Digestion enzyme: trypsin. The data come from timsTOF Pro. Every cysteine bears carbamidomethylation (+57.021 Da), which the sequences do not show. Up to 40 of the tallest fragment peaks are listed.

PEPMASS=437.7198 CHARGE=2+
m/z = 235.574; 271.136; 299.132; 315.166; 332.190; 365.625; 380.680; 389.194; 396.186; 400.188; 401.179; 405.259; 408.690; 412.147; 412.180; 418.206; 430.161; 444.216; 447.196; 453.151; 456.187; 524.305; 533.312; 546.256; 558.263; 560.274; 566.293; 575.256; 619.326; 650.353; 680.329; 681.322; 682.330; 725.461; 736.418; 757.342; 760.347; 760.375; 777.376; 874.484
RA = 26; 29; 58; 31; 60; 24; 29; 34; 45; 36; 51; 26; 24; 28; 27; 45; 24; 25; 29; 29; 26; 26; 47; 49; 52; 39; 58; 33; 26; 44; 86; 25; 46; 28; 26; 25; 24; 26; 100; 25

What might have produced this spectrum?
  PPNSFQGK (secure)

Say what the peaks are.
299.132 is internal PNS | 315.166 is y3-NH3 | 332.190 is y3 | 380.680 is y7-NH3++ | 389.194 is y7++ | 396.186 is b4 | 566.293 is y5 | 680.329 is y6 | 760.347 is y7-NH3 | 777.376 is y7

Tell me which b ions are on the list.
b4.

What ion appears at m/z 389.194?
The ion at m/z 389.194 is y7++, corresponding to the last 7 residues (PNSFQGK), charge 2+.

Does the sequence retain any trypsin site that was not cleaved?
None present.

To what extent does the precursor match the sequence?
Error -10.8 ppm vs. calculated m/z 437.7245.